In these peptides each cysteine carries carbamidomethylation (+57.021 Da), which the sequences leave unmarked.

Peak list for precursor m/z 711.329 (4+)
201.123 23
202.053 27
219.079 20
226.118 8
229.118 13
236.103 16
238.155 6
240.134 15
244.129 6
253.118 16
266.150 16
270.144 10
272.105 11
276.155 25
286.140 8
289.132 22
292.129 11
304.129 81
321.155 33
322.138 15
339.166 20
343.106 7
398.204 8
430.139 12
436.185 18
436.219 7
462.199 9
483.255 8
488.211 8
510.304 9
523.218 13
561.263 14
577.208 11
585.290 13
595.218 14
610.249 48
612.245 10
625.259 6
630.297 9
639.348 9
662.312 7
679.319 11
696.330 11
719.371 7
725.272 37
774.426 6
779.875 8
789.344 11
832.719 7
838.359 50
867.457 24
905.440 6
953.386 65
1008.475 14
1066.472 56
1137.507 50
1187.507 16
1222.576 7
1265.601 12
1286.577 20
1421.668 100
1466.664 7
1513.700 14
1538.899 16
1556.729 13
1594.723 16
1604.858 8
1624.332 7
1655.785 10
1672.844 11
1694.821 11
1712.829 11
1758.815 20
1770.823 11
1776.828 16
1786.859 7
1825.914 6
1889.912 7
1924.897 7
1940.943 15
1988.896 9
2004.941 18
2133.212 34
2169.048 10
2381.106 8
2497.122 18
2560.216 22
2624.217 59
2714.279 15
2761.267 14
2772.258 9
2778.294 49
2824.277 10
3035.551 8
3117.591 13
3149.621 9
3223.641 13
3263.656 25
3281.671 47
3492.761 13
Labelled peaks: int LD-CO at 201.123; b2 at 219.079; int LD at 229.118; int KD at 244.129; y2 at 276.155; int CK at 289.132; int YQ at 292.129; b5-H2O²⁺ at 304.129; b4-CH4SO at 398.204; y3 at 436.185; b4 at 462.199; y4 at 523.218; b5-CH4SO at 561.263; y5 at 610.249; b5 at 625.259; b6-CH4SO at 662.312; y6 at 725.272; b13²⁺ at 789.344; y21³⁺ at 832.719; y7 at 838.359; y8 at 953.386; b9-CH4SO at 1008.475; y9 at 1066.472; y10 at 1137.507; b10 at 1187.507; b11-CH4SO at 1222.576; y11 at 1265.601; b11 at 1286.577; b13-CH4SO at 1513.700; y13 at 1556.729; y14 at 1655.785; b15-CH4SO at 1712.829; b15-H2O at 1758.815; y15 at 1770.823; b15 at 1776.828; b16-CH4SO at 1825.914; b16 at 1889.912; y17-CH4SO at 1924.897; b17-CH4SO at 1940.943; y17 at 1988.896; b17 at 2004.941; b19-CH4SO at 2169.048; y20 at 2381.106; y22-CH4SO at 2560.216; y22 at 2624.217
Best match: AM(ox)KDYTKAM(ox)DVYQKALDLDSSCKE (secure, 99%)
PTMs: oxidation on M2 and oxidation on M9
Calculated mass: 2841.2871 Da
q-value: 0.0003
From protein: Stress-induced-phosphoprotein 1 (STIP1, P31948)
Species: Homo sapiens

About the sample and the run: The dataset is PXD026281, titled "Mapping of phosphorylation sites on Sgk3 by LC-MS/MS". The sample was prepared from Homo sapiens. Experimental condition: strain: HEK 293T cells (expression host); material: purified recombinant Sgk3 protein; extract: GluC digest. The sample was digested using Glu-C. MS/MS acquired on Q Exactive. Fragment m/z values are singly charged equivalents where a charge could be assigned, and as recorded otherwise.